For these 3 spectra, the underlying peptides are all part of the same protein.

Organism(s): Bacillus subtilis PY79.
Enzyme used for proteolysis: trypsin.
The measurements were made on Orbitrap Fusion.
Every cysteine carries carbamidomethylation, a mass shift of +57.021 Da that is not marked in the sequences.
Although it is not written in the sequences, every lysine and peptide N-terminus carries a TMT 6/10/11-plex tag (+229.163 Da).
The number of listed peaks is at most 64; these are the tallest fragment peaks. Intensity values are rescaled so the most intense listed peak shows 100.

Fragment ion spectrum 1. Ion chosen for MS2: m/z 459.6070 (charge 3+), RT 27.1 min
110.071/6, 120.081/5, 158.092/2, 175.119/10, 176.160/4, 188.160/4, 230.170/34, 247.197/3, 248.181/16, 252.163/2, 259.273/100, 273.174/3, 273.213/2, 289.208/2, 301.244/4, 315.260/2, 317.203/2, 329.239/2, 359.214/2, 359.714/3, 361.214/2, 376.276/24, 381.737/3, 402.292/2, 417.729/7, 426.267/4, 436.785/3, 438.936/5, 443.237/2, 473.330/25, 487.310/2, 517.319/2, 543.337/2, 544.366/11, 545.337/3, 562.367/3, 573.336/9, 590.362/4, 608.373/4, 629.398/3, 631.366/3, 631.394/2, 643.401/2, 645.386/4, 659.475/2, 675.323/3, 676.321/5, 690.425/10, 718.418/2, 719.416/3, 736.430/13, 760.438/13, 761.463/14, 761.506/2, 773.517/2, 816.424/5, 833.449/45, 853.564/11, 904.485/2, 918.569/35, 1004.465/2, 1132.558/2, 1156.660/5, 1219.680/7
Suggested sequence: RGFQN[Deamidated]APK
P(correct): 0.99
Alternatives: -
Peak identities:
110.071/6 = ?, 120.081/5 = immonium F, 158.092/2 = ?, 175.119/10 = ?, 176.160/4 = ?, 188.160/4 = ?, 230.170/34 = intact tag, 247.197/3 = ?, 248.181/16 = ?, 252.163/2 = ?, 259.273/100 = ?, 273.174/3 = ?, 273.213/2 = ?, 289.208/2 = ?, 301.244/4 = ?, 315.260/2 = ?, 317.203/2 = ?, 329.239/2 = ?, 359.214/2 = ?, 359.714/3 = b4++, 361.214/2 = ?, 376.276/24 = y1, 381.737/3 = ?, 402.292/2 = ?, 417.729/7 = ?, 426.267/4 = b2-NH3, 436.785/3 = ?, 438.936/5 = ?, 443.237/2 = ?, 473.330/25 = y2, 487.310/2 = ?, 517.319/2 = ?, 543.337/2 = ?, 544.366/11 = y3, 545.337/3 = ?, 562.367/3 = a3, 573.336/9 = b3-NH3, 590.362/4 = b3, 608.373/4 = ?, 629.398/3 = ?, 631.366/3 = ?, 631.394/2 = ?, 643.401/2 = ?, 645.386/4 = ?, 659.475/2 = ?, 675.323/3 = ?, 676.321/5 = ?, 690.425/10 = a4, 718.418/2 = b4, 719.416/3 = ?, 736.430/13 = ?, 760.438/13 = ?, 761.463/14 = ?, 761.506/2 = ?, 773.517/2 = ?, 816.424/5 = b5-NH3, 833.449/45 = b5, 853.564/11 = ?, 904.485/2 = b6, 918.569/35 = ?, 1004.465/2 = ?, 1132.558/2 = ?, 1156.660/5 = ?, 1219.680/7 = ?

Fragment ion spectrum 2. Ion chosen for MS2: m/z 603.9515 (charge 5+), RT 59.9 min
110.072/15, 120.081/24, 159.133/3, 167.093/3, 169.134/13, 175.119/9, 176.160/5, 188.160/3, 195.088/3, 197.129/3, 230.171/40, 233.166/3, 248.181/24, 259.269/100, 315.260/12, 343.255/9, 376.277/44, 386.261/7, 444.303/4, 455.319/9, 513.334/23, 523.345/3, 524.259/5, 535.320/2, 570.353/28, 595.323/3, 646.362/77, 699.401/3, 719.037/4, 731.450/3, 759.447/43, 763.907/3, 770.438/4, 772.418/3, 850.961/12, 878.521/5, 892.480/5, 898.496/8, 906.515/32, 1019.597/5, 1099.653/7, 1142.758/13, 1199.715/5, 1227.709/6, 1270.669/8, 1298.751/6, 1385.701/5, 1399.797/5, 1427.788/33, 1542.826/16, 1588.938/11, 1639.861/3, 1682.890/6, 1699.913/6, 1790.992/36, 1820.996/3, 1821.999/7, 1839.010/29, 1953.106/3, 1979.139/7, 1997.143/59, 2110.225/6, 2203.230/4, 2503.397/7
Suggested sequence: ITSDIFIPKN[Deamidated]GKN[Deamidated]GAAEGHK
P(correct): 0.99
Alternatives: -
Peak identities:
110.072/15 = immonium H, 120.081/24 = immonium F, 159.133/3 = ?, 167.093/3 = int GH-CO, 169.134/13 = ?, 175.119/9 = ?, 176.160/5 = ?, 188.160/3 = ?, 195.088/3 = int GH, 197.129/3 = ?, 230.171/40 = intact tag, 233.166/3 = ?, 248.181/24 = ?, 259.269/100 = ?, 315.260/12 = a1, 343.255/9 = b1, 376.277/44 = y1, 386.261/7 = ?, 444.303/4 = b2, 455.319/9 = int PK, 513.334/23 = y2, 523.345/3 = ?, 524.259/5 = ?, 535.320/2 = ?, 570.353/28 = y3, 595.323/3 = ?, 646.362/77 = b4, 699.401/3 = y4, 719.037/4 = ?, 731.450/3 = a5, 759.447/43 = b5, 763.907/3 = ?, 770.438/4 = y5, 772.418/3 = ?, 850.961/12 = ?, 878.521/5 = a6, 892.480/5 = ?, 898.496/8 = y7, 906.515/32 = b6, 1019.597/5 = b7, 1099.653/7 = int PKN[Deamidated]GKN[Deamidated], 1142.758/13 = ?, 1199.715/5 = ?, 1227.709/6 = ?, 1270.669/8 = ?, 1298.751/6 = ?, 1385.701/5 = ?, 1399.797/5 = ?, 1427.788/33 = ?, 1542.826/16 = y11, 1588.938/11 = b10, 1639.861/3 = ?, 1682.890/6 = ?, 1699.913/6 = ?, 1790.992/36 = ?, 1820.996/3 = ?, 1821.999/7 = ?, 1839.010/29 = ?, 1953.106/3 = ?, 1979.139/7 = y13-H2O, 1997.143/59 = y13, 2110.225/6 = y14, 2203.230/4 = ?, 2503.397/7 = b18

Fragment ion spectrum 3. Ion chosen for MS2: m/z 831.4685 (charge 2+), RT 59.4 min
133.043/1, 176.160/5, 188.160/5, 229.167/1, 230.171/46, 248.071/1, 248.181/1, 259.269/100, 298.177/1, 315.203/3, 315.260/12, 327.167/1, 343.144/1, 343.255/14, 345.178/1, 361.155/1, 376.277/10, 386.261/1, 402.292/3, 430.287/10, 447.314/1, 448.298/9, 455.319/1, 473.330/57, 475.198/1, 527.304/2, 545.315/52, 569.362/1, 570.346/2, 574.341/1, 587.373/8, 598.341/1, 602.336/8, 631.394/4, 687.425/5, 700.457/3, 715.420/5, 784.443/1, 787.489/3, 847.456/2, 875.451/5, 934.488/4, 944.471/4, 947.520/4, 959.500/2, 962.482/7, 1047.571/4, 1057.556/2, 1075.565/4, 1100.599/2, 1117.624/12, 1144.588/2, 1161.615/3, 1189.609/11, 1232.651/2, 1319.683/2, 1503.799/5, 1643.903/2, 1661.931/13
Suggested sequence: LSN[Deamidated]GICSLNPK
P(correct): 0.99
Alternatives: -
Peak identities:
133.043/1 = immonium C(cam), 176.160/5 = ?, 188.160/5 = ?, 229.167/1 = ?, 230.171/46 = intact tag, 248.071/1 = int CS, 248.181/1 = ?, 259.269/100 = ?, 298.177/1 = ?, 315.203/3 = ?, 315.260/12 = a1, 327.167/1 = ?, 343.144/1 = int ICS-H2O, 343.255/14 = b1, 345.178/1 = ?, 361.155/1 = int ICS, 376.277/10 = y1, 386.261/1 = ?, 402.292/3 = a2, 430.287/10 = b2, 447.314/1 = ?, 448.298/9 = ?, 455.319/1 = y2-H2O, 473.330/57 = y2, 475.198/1 = int CSLN, 527.304/2 = b3-H2O, 545.315/52 = b3, 569.362/1 = y3-H2O, 570.346/2 = y3-NH3, 574.341/1 = a4, 587.373/8 = y3, 598.341/1 = ?, 602.336/8 = b4, 631.394/4 = ?, 687.425/5 = a5, 700.457/3 = y4, 715.420/5 = b5, 784.443/1 = ?, 787.489/3 = y5, 847.456/2 = a6, 875.451/5 = b6, 934.488/4 = a7, 944.471/4 = b7-H2O, 947.520/4 = y6, 959.500/2 = ?, 962.482/7 = b7, 1047.571/4 = a8, 1057.556/2 = b8-H2O, 1075.565/4 = b8, 1100.599/2 = y8-NH3, 1117.624/12 = y8, 1144.588/2 = ?, 1161.615/3 = a9, 1189.609/11 = b9, 1232.651/2 = y9, 1319.683/2 = y10, 1503.799/5 = ?, 1643.903/2 = ?, 1661.931/13 = prec

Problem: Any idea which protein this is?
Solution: Ribonuclease R (rnr, O32231).

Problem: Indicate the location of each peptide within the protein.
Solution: ITSDIFIPKNGKNGAAEGHK (160-179), LSNGICSLNPK (325-335), RGFQNAPK (765-772).

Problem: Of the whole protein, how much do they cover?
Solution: The peptides cover 39 of the 779 residues, i.e. 5%.